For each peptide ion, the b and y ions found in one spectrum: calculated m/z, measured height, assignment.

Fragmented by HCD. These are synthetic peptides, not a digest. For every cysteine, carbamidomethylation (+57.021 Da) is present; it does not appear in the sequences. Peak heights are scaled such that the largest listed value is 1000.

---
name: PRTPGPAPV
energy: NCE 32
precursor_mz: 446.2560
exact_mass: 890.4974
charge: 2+
peaks:
  - [118.086, 4, "y1"]
  - [215.139, 1000, "y2"]
  - [254.161, 33, "b2"]
  - [255.145, 10, "b5²⁺"]
  - [286.176, 7, "y3"]
  - [303.672, 57, "b6²⁺"]
  - [339.190, 53, "b7²⁺"]
  - [355.209, 32, "b3"]
  - [383.229, 1, "y4"]
  - [387.716, 37, "b8²⁺"]
  - [452.262, 2, "b4"]
  - [509.283, 202, "b5"]
  - [537.303, 8, "y6"]
  - [606.336, 43, "b6"]
  - [638.351, 3, "y7"]
  - [677.373, 617, "b7"]
  - [794.452, 6, "y8"]

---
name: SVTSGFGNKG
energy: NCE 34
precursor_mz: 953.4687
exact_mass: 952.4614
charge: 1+
peaks:
  - [187.108, 692, "b2"]
  - [204.134, 709, "y2"]
  - [288.155, 307, "b3"]
  - [318.177, 548, "y3"]
  - [375.199, 1000, "y4"]
  - [432.209, 307, "b5"]
  - [522.267, 552, "y5"]
  - [579.277, 772, "b6"]
  - [579.289, 772, "y6"]
  - [636.299, 83, "b7"]
  - [666.321, 657, "y7"]
  - [750.342, 367, "b8"]
  - [767.368, 661, "y8"]
  - [866.437, 47, "y9"]

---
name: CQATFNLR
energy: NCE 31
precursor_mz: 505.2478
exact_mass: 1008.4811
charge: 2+
peaks:
  - [175.119, 205, "y1"]
  - [288.203, 21, "y2"]
  - [289.096, 226, "b2"]
  - [360.134, 85, "b3"]
  - [361.203, 147, "y6²⁺"]
  - [402.246, 92, "y3"]
  - [549.314, 224, "y4"]
  - [650.362, 425, "y5"]
  - [721.399, 1000, "y6"]
  - [849.458, 92, "y7"]

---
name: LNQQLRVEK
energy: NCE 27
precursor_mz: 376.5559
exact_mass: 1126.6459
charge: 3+
peaks:
  - [147.113, 167, "y1"]
  - [228.134, 91, "b2"]
  - [266.166, 52, "y4²⁺"]
  - [276.155, 53, "y2"]
  - [322.708, 80, "y5²⁺"]
  - [375.224, 53, "y3"]
  - [377.222, 13, "b6²⁺"]
  - [386.737, 83, "y6²⁺"]
  - [450.767, 223, "y7²⁺"]
  - [484.251, 9, "b4"]
  - [507.788, 1000, "y8²⁺"]
  - [531.325, 96, "y4"]
  - [644.409, 163, "y5"]
  - [772.468, 221, "y6"]
  - [900.526, 8, "y7"]

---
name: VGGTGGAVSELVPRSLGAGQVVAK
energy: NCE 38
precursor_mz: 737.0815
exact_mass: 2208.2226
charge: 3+
peaks:
  - [147.113, 709, "y1"]
  - [157.097, 653, "b2"]
  - [159.113, 63, "y3²⁺"]
  - [214.119, 406, "b3"]
  - [218.150, 1000, "y2"]
  - [301.187, 82, "y6²⁺"]
  - [315.166, 181, "b4"]
  - [317.218, 544, "y3"]
  - [372.188, 89, "b5"]
  - [416.287, 184, "y4"]
  - [500.246, 120, "b7"]
  - [591.851, 361, "y12²⁺"]
  - [601.367, 79, "y6"]
  - [641.385, 71, "y13²⁺"]
  - [697.928, 201, "y14²⁺"]
  - [729.425, 84, "y8"]
  - [762.449, 114, "y15²⁺"]
  - [805.965, 650, "y16²⁺"]
  - [842.509, 76, "y9"]
  - [855.499, 352, "y17²⁺"]
  - [891.018, 133, "y18²⁺"]
  - [919.528, 156, "y19²⁺"]
  - [948.039, 299, "y20²⁺"]
  - [998.563, 115, "y21²⁺"]
  - [1055.584, 158, "y23²⁺"]
  - [1182.695, 445, "y12"]
  - [1281.764, 117, "y13"]
  - [1610.922, 136, "y16"]

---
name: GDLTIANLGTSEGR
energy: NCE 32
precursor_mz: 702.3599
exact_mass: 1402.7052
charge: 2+
peaks:
  - [173.056, 29, "b2"]
  - [175.119, 36, "y1"]
  - [232.140, 141, "y2"]
  - [286.140, 202, "b3"]
  - [360.188, 6, "y7²⁺"]
  - [361.183, 36, "y3"]
  - [387.187, 328, "b4"]
  - [417.209, 2, "y8²⁺"]
  - [448.215, 93, "y4"]
  - [452.728, 3, "y9²⁺"]
  - [500.271, 41, "b5"]
  - [549.263, 101, "y5"]
  - [559.794, 3, "y11²⁺"]
  - [571.309, 22, "b6"]
  - [606.284, 700, "y6"]
  - [685.352, 17, "b7"]
  - [719.368, 227, "y7"]
  - [798.436, 24, "b8"]
  - [833.411, 472, "y8"]
  - [855.457, 2, "b9"]
  - [904.448, 1000, "y9"]
  - [1017.532, 297, "y10"]
  - [1118.580, 121, "y11"]
  - [1172.579, 2, "b12"]
  - [1231.664, 5, "y12"]

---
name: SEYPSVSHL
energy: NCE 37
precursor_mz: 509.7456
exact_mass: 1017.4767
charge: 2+
peaks:
  - [132.102, 16, "y1"]
  - [217.082, 1000, "b2"]
  - [269.161, 693, "y2"]
  - [320.177, 433, "y6²⁺"]
  - [356.193, 493, "y3"]
  - [380.145, 18, "b3"]
  - [401.708, 10, "y7²⁺"]
  - [455.261, 149, "y4"]
  - [542.293, 396, "y5"]
  - [639.346, 692, "y6"]
  - [802.409, 97, "y7"]

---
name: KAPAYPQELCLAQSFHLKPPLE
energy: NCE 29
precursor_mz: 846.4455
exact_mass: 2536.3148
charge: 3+
peaks:
  - [148.060, 28, "y1"]
  - [200.139, 75, "b2"]
  - [358.197, 114, "y3"]
  - [368.229, 26, "b4"]
  - [417.248, 83, "y7²⁺"]
  - [443.227, 20, "b8²⁺"]
  - [455.250, 1000, "y4"]
  - [490.782, 22, "y8²⁺"]
  - [531.293, 171, "b5"]
  - [534.298, 37, "y9²⁺"]
  - [579.784, 17, "b10²⁺"]
  - [583.345, 138, "y5"]
  - [598.327, 19, "y10²⁺"]
  - [633.846, 27, "y11²⁺"]
  - [636.326, 34, "b11²⁺"]
  - [696.429, 75, "y6"]
  - [770.403, 52, "y13²⁺"]
  - [826.945, 20, "y14²⁺"]
  - [833.488, 82, "y7"]
  - [885.446, 42, "b8"]
  - [891.466, 37, "y15²⁺"]
  - [921.454, 62, "b16²⁺"]
  - [955.496, 23, "y16²⁺"]
  - [977.996, 56, "b17²⁺"]
  - [980.556, 28, "y8"]
  - [998.531, 24, "b9"]
  - [1004.022, 545, "y17²⁺"]
  - [1042.043, 81, "b18²⁺"]
  - [1067.588, 66, "y9"]
  - [1085.554, 89, "y18²⁺"]
  - [1158.561, 18, "b10"]
  - [1169.599, 84, "y20²⁺"]
  - [1195.638, 35, "b21²⁺"]
  - [1195.647, 35, "y10"]
  - [1205.117, 21, "y21²⁺"]
  - [1266.684, 38, "y11"]
  - [1271.645, 20, "b11"]
  - [1342.682, 21, "b12"]